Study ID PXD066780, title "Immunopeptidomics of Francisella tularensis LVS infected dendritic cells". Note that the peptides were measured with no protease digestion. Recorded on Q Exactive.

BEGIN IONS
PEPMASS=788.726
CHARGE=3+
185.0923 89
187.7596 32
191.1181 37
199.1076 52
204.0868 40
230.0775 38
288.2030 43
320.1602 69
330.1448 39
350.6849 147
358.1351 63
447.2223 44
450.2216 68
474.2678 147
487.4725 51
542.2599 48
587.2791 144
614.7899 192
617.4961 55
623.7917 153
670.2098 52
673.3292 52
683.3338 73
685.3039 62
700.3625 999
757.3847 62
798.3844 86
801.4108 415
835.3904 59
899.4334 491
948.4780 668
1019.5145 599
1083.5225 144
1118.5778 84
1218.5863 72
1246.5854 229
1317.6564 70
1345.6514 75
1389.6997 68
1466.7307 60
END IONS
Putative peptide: NDQGNRITPSYVAFTPEGERL
Certainty: high, 99%
Formula: C102H158N30O35
Calculated monoisotopic mass: 2363.1506 Da
Explained intensity: 89%
Bonds covered: 13 of 20
Protein: Endoplasmic reticulum chaperone BiP (Hspa5, P20029)
Precursor neutral mass: 2363.156 Da
Order not fixed by the main ion series: N1-D2, G4-R6, P9-S10, P16-E17, G18-E19, R20-L21
Marked peaks:
* 185.09 = int PS
* 199.11 = int TP
* 230.08 = b2
* 288.20 = y2
* 320.16 = int AFT
* 330.14 = a3
* 350.68 = y6^2
* 358.14 = b3
* 447.22 = int PSYV
* 450.22 = b8^2
* 474.27 = y4
* 542.26 = b10^2
* 614.79 = b11-18^2
* 623.79 = b11^2
* 673.33 = b12^2
* 683.33 = y6-17
* 685.30 = b6
* 700.36 = y6
* 798.38 = b7
* 801.41 = y7
* 899.43 = b8
* 948.48 = y8
* 1019.51 = y9
* 1083.52 = b10
* 1118.58 = y10
* 1218.59 = a11
* 1246.59 = b11
* 1317.66 = a12
* 1345.65 = b12